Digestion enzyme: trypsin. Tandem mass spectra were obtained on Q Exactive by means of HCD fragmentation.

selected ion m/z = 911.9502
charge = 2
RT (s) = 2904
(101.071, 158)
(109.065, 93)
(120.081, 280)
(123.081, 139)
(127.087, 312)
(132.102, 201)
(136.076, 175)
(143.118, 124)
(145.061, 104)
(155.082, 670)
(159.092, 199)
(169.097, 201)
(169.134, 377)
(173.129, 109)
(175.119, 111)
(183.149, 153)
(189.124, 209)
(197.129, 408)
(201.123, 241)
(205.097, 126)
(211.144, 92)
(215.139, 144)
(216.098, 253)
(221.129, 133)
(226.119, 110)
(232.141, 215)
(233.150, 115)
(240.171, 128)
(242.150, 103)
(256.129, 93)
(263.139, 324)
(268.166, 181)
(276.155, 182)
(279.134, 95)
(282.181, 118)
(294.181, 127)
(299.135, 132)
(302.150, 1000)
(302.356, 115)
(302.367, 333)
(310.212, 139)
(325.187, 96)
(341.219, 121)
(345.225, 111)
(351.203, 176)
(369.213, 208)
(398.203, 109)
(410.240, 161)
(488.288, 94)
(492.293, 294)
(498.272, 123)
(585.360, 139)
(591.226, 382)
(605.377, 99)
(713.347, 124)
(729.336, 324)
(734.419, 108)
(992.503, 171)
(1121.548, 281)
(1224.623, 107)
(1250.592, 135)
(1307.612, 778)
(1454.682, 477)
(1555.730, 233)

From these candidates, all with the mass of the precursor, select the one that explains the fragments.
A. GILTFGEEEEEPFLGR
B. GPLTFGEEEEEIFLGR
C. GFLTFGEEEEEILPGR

The answer is B.

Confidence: very strong
Labelled peaks:
120.081: Imm-F
127.087: a2
155.082: b2
175.119: y1
232.141: y2
240.171: a3
268.166: b3
341.219: a4
345.225: y3
351.203: b4-18
369.213: b4
492.293: y4
498.272: b5-18
605.377: y5
734.419: y6
992.503: y8
1121.548: y9
1250.592: y10
1307.612: y11
1454.682: y12
1555.730: y13